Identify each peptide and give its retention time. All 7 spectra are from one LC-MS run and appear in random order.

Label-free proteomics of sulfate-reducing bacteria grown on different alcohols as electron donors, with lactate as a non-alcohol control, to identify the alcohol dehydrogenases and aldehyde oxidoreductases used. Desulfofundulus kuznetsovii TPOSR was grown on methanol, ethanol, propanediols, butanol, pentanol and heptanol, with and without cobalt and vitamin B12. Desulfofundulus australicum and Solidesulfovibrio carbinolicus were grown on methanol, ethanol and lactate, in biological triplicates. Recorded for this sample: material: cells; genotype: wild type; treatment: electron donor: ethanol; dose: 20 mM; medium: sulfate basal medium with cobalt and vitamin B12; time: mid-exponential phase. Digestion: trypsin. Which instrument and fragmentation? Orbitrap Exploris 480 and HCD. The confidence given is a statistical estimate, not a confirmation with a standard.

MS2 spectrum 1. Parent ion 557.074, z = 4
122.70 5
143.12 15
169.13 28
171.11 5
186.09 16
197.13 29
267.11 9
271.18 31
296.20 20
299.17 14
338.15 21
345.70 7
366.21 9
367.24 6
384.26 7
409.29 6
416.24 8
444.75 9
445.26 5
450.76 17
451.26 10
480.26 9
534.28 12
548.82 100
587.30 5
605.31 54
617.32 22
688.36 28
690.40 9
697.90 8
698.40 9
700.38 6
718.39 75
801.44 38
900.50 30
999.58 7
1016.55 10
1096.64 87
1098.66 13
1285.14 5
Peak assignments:
int. VA-CO 143.12
int. PV-CO 169.13
int. VA 171.11
int. GAG 186.09
int. PV 197.13
b2 267.11
int. PVV 296.20
int. LGAG 299.17
b3 338.15
y10(3+) 366.21
int. GIPV 367.24
int. IPVV 409.29
b8(2+) 416.24
b9(2+) 444.75
y8(2+) 450.76
y4 480.26
b5 534.28
y10(2+) 548.82
b6-H2O 587.30
b6 605.31
y5 617.32
y6 688.36
a7 690.40
y14(2+) 697.90
y14(2+) isotope 698.40
b7-H2O 700.38
b7 718.39
y7 801.44
y8 900.50
y9 999.58
b11 1016.55
y10 1096.64
Peptide: EHAPVALLGAGIPVVIAHSFAR
Probability correct: 98%
Competing matches: none in contention
Elution time: 38.3 minutes

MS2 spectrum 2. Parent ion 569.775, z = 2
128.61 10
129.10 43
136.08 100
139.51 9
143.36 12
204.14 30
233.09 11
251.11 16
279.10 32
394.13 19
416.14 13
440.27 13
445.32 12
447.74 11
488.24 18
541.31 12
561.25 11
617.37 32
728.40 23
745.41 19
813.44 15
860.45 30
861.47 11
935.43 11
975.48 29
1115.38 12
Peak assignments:
y1-H2O 129.10
immonium Y 136.08
y2 204.14
a2 251.11
b2 279.10
b3 394.13
int. DDQG 416.14
y4 445.32
y9(2+) 488.24
y6 617.37
y7-NH3 728.40
y8 860.45
b8 935.43
y9 975.48
Peptide: YDDQGDKIGK
Probability correct: 99%
Competing matches: none in contention
Elution time: 7.1 minutes

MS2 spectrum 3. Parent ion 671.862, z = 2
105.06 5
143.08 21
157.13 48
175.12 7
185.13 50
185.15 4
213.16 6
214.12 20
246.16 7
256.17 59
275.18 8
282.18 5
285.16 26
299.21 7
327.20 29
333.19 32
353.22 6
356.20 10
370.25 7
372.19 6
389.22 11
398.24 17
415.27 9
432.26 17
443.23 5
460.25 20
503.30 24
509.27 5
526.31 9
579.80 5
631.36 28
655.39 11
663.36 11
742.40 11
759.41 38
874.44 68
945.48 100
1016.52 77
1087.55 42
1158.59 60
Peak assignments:
int. AA 143.08
a2 157.13
y1 175.12
b2 185.13
int. AAA 214.12
y2 246.16
b3 256.17
int. AAAA 285.16
b4 327.20
y3 333.19
a5 370.25
b5 398.24
y4 432.26
y5 503.30
y12(2+) 579.80
y6 631.36
y7-NH3 742.40
y7 759.41
y8 874.44
y9 945.48
y10 1016.52
y11 1087.55
y12 1158.59
Peptide: AIAAAADQQAVSAR
Probability correct: 99%
Competing matches: none in contention
Elution time: 12.2 minutes

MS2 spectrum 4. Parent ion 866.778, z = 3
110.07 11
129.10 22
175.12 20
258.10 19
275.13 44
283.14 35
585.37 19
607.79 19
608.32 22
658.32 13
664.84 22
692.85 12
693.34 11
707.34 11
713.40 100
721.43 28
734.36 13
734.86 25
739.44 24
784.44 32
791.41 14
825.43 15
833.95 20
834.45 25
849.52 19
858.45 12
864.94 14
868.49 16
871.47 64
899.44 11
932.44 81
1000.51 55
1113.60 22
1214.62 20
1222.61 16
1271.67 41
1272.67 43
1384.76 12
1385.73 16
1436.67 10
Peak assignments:
immonium H 110.07
y1 175.12
b2 275.13
int. QPG 283.14
b11(2+) 607.79
b13(2+) 692.85
b6 707.34
y7 713.40
b14-H2O(2+) 734.36
b14-NH3(2+) 734.86
y8 784.44
y17-NH3(2+) 825.43
y17(2+) 833.95
y17(2+) isotope 834.45
y9 871.47
b17-NH3(2+) 899.44
b8 932.44
y10 1000.51
y11 1113.60
y24-NH3(2+) 1222.61
y13 1271.67
y13 isotope 1272.67
y14 1384.76
Peptide: HHPFTSPQPGQLGTLESAPGEALAR
Probability correct: 99%
Competing matches: none in contention
Elution time: 25.0 minutes

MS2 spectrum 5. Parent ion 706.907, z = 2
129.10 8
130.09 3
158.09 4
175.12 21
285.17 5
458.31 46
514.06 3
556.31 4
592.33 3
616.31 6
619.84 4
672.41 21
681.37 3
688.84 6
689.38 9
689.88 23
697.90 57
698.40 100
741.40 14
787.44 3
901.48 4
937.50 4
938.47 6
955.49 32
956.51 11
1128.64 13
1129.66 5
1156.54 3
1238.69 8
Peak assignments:
y1-NH3 158.09
y1 175.12
b2 285.17
y4 458.31
y5-NH3 556.31
b11(2+) 619.84
y6 672.41
precursor-H2O(2+) 697.90
precursor-NH3(2+) 698.40
b6 741.40
y7 787.44
y8 901.48
b8-H2O 937.50
b8-NH3 938.47
b8 955.49
y10 1128.64
b11 1238.69
Peptide: QRVKNDVDALVR
Probability correct: 99%
Competing matches: none in contention
Elution time: 11.8 minutes

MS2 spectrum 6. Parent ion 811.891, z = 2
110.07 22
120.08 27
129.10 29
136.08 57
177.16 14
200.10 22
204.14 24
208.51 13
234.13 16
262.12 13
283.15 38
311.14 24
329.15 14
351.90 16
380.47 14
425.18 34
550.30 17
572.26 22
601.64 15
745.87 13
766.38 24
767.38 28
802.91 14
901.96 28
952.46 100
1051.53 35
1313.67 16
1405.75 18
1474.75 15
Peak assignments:
immonium F 120.08
y1-H2O 129.10
immonium Y 136.08
int. FN-CO 234.13
int. FN 262.12
a2 283.15
b2 311.14
b3 425.18
y5 550.30
b4 572.26
y7 766.38
y8 952.46
y9 1051.53
Peptide: YFNFVWTDFQGAK
Probability correct: 99%
Competing matches: none in contention
Elution time: 41.6 minutes

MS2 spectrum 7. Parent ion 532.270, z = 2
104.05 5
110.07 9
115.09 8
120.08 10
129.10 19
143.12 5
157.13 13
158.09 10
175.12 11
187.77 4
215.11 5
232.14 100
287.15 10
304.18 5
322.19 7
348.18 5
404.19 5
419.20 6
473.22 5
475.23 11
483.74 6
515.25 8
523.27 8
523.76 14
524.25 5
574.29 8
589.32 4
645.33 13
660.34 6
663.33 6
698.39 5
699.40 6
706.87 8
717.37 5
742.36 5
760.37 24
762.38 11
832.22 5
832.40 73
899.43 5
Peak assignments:
immonium F 120.08
y1-NH3 158.09
y1 175.12
y2-NH3 215.11
y2 232.14
b2-NH3 287.15
b2 304.18
y4 404.19
b3 419.20
b4-NH3 473.22
y5 475.23
precursor-H2O(2+) 523.27
precursor-NH3(2+) 523.76
y6 574.29
b5 589.32
y7 645.33
b6 660.34
b7 717.37
y8-H2O 742.36
y8 760.37
b8 832.40
y9-NH3 899.43
Peptide: FRDAVAGDGR
Probability correct: 99%
Competing matches: none in contention
Elution time: 8.0 minutes